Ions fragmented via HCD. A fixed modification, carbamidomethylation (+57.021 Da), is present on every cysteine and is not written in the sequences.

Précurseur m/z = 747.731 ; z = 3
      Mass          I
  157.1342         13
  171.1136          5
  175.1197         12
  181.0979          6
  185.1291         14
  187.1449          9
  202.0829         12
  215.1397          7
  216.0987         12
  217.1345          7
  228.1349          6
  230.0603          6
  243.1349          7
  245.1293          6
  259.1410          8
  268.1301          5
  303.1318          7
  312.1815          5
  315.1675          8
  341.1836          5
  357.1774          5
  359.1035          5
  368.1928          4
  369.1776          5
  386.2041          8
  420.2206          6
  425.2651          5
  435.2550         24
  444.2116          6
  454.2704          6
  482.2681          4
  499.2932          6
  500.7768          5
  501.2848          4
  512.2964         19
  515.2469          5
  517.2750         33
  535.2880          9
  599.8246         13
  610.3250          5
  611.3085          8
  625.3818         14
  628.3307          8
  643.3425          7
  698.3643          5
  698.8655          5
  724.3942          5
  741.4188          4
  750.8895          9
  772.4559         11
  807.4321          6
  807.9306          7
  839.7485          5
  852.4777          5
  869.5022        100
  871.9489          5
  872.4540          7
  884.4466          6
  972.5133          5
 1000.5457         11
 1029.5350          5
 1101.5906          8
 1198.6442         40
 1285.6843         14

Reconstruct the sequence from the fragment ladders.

The neutral mass of the precursor (m/z 747.731, 3+) is 2240.171 Da.

Series: y; read from: C-terminus; start: water plus a proton (19.018):
y1 175.1197: +156.1019 = R
y2 312.1815: +137.0618 = H
y3 425.2651: +113.0836 = L/I
y4 512.2964: +87.0313 = S
y5 625.3818: +113.0854 = L/I
y6 772.4559: +147.0741 = F
y7 869.5022: +97.0463 = P
y8 1000.5457: +131.0435 = M
y9 1101.5906: +101.0449 = T
y10 1198.6442: +97.0536 = P
y11 1285.6843: +87.0401 = S
Between the last y ion and the whole peptide (MH+): 955.49 = unidentified residues

b ions in order from the N-terminus, measured from a proton (1.007):
b2 185.1291: +184.1218 = a gap, perhaps A + L/I
b4 386.2041: +201.0750 = a gap, perhaps N + S
b5 499.2932: +113.0891 = L/I
b6 628.3307: +129.0375 = E
b7 741.4188: +113.0881 = L/I

From b 741.4188, y 1285.6843 and the neutral mass: 215.08 = a gap, perhaps N + T, or Q + S

These steps get as far as <gap 184.1218><gap 201.0750>LEL<gap 215.08>SPTMPFLSLHR, leaving the gaps open. L = Leu or Ile.

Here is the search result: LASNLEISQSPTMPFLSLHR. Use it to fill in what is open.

Gap 184.1218 -> LA (184.121)
Gap 201.0750 -> SN (201.075)
Gap 215.08 -> SQ (215.091)
Peptide mass: 2240.162 Da (calculated).

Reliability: 99%
Identified fragments: 157.1342 a2+ | 175.1197 y1+ | 185.1291 b2+ | 202.0829 internal SN | 215.1397 internal LE-CO | 216.0987 internal SQ | 217.1345 internal PF-CO | 228.1349 internal NL | 243.1349 internal LE | 245.1293 internal PF | 303.1318 internal SQS | 312.1815 y2+ | 315.1675 internal SNL | 357.1774 internal NLE | 368.1928 b4-H2O+ | 369.1776 b4-NH3+ | 386.2041 b4+ | 425.2651 y3+ | 435.2550 y7++ | 444.2116 internal SNLE | 482.2681 b5-NH3+ | 499.2932 b5+ | 500.7768 y8++ | 512.2964 y4+ | 599.8246 y10++ | 610.3250 b6-H2O+ | 611.3085 b6-NH3+ | 625.3818 y5+ | 628.3307 b6+ | 643.3425 y11++ | 698.3643 y12-H2O++ | 698.8655 y12-NH3++ | 724.3942 b7-NH3+ | 741.4188 b7+ | 750.8895 y13++ | 772.4559 y6+ | 807.4321 y14++ | 807.9306 y14++ 13C | 852.4777 y7-NH3+ | 869.5022 y7+ | 871.9489 y15++ | 872.4540 y15++ 13C | 1000.5457 y8+ | 1101.5906 y9+ | 1198.6442 y10+ | 1285.6843 y11+